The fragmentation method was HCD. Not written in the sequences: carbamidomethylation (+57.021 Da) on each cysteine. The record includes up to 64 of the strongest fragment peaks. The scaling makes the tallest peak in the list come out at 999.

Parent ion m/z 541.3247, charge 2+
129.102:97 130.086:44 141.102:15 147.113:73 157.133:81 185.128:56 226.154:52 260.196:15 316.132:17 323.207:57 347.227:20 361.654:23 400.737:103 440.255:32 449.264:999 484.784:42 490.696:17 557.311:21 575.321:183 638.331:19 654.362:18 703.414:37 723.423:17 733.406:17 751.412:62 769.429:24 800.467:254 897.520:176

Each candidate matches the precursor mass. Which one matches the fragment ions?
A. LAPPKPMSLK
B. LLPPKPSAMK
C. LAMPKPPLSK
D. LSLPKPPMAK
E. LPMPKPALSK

Choice A, LAPPKPMSLK. How many b and y ions match? 11 for A, 2 for B, 6 for C, 2 for D and 3 for E.

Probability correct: 0.99
Interpreted peaks:
  129.102 y1-H2O+
  130.086 y1-NH3+
  147.113 y1+
  157.133 a2+
  185.128 b2+
  226.154 int PK
  260.196 y2+
  316.132 int PMS
  323.207 int PPK
  347.227 y3+
  400.737 y7++
  440.255 y8-H2O++
  449.264 y8++
  484.784 y9++
  557.311 y5-H2O+
  575.321 y5+
  638.331 int PPKPMS
  654.362 int PKPMSL
  703.414 y6+
  800.467 y7+
  897.520 y8+